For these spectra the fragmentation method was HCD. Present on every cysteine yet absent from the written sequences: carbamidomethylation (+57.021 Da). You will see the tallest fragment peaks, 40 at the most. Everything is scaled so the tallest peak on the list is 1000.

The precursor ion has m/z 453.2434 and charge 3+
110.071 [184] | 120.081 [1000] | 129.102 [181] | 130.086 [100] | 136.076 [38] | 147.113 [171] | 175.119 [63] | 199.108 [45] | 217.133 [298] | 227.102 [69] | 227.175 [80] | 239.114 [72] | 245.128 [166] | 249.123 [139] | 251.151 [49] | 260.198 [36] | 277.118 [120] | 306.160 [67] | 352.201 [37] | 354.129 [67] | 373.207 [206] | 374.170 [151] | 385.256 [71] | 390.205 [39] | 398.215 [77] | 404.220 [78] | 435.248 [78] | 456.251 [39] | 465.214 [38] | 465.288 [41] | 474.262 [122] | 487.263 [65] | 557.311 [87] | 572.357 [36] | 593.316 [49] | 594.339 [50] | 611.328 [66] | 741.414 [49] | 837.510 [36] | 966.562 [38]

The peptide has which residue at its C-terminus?
K, that is, lysine.

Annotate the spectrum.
{"110.071": "imm H", "120.081": "imm F", "129.102": "y1-H2O", "130.086": "y1-NH3", "147.113": "y1", "199.108": "internal-TP", "217.133": "a2", "227.102": "internal-PE", "227.175": "internal-LL", "239.114": "internal-HT", "245.128": "b2", "249.123": "internal-FE-CO", "251.151": "internal-LH", "277.118": "internal-FE", "306.160": "y5 2+", "373.207": "y3", "374.170": "internal-PFE", "404.220": "y10 3+", "456.251": "y4-H2O", "474.262": "y4"}

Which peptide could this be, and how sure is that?
FPFELLHTPEK
Chance of being right: 0.99
Close rivals: none close